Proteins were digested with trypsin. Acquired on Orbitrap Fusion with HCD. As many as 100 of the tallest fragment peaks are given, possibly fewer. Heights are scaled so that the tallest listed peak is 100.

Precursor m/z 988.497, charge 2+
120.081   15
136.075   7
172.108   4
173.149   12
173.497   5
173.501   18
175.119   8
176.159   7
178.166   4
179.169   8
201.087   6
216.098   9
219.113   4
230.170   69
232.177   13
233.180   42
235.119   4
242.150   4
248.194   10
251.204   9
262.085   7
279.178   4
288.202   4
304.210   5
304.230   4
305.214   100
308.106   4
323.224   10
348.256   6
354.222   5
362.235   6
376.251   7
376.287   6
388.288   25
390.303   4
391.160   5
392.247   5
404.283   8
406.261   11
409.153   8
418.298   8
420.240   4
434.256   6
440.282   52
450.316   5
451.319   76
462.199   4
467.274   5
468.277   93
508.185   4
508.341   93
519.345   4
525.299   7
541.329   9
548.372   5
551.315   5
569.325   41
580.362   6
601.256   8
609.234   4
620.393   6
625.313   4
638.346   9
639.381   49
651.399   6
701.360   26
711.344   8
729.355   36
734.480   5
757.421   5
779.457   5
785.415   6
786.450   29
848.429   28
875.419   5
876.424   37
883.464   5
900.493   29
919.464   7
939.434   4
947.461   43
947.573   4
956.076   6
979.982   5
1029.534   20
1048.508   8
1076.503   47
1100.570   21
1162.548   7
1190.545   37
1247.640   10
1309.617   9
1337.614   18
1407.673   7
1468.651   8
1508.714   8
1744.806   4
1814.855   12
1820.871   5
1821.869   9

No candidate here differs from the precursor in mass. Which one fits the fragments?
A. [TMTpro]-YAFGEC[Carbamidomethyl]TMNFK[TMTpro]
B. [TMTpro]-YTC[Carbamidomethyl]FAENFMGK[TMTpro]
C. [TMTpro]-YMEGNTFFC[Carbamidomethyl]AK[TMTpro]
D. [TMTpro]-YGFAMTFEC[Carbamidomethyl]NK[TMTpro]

The peptide is [TMTpro]-YTC[Carbamidomethyl]FAENFMGK[TMTpro] (B).

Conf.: secure
Annotated peaks:
ion	m/z
F immonium	120.081
Y immonium	136.075
int AE	201.087
int FA	219.113
int TC[Carbamidomethyl]	262.085
tag ion	305.214
int C[Carbamidomethyl]F	308.106
int ENF	391.160
int TC[Carbamidomethyl]F	409.153
a1	440.282
y1	451.319
int FAEN	462.199
b1	468.277
int C[Carbamidomethyl]FAE	508.185
y2	508.341
a2	541.329
b2-H2O	551.315
b2	569.325
y3	639.381
a3	701.360
b3-H2O	711.344
b3	729.355
y4	786.450
a4	848.429
b4	876.424
y5-NH3	883.464
y5	900.493
a5	919.464
b5	947.461
parent-NH3^2	979.982
y6	1029.534
a6	1048.508
b6	1076.503
y7	1100.570
a7	1162.548
b7	1190.545
y8	1247.640
a8	1309.617
b8	1337.614
y9	1407.673
b9	1468.651
y10	1508.714